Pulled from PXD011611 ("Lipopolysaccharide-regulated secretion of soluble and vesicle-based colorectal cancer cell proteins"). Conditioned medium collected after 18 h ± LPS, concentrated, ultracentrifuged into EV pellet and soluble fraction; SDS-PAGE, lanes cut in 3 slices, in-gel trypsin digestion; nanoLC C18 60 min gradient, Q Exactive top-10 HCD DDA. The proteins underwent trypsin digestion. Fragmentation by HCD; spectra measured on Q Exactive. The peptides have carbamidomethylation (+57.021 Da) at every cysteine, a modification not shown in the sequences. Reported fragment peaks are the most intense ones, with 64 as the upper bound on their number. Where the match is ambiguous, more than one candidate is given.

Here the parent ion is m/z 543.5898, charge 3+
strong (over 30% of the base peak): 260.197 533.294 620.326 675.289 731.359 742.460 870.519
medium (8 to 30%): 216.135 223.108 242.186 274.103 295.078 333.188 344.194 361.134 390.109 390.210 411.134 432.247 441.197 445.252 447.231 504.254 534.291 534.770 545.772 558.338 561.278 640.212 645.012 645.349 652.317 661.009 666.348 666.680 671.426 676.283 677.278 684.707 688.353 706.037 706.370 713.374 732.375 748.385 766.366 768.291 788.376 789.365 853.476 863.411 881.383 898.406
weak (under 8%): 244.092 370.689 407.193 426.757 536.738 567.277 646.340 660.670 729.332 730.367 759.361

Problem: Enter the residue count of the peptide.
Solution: 14 residues long.

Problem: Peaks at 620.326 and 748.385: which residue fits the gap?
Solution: Measured gap 128.059 versus residue mass 128.059: a match to glutamine (Q).

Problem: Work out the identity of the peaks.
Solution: [(260.197, "y2+ +IK"), (432.247, "y4+ +GD"), (533.294, "y5+ +T"), (620.326, "y6+ +S"), (748.385, "y7+ +Q"), (863.411, "y8+ +D"), (242.186, "b2+ +LK"), (652.317, "b5+ +SYC"), (881.383, "b7+ +ND"), (441.197, "b7++"), (730.367, "y7-H2O+"), (731.359, "y7-NH3+"), (676.283, "b12-H2O++"), (274.103, "int. TGD"), (361.134, "int. STGD"), (390.109, "int. CND"), (411.134, "int. SYC")]

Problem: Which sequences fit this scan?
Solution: LKSYCNDQSTGDIK
ID confidence: secure
Also possible: n/a

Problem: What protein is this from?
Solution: Hypoxanthine-guanine phosphoribosyltransferase (HPRT1, P00492), residues 102 to 115.

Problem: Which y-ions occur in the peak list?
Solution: y2, y4, y5, y6, y7 and y8.

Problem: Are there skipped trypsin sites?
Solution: It contains 1, located after K2.

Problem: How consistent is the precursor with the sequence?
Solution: The error is -2.2 ppm relative to the theoretical m/z of 543.5910.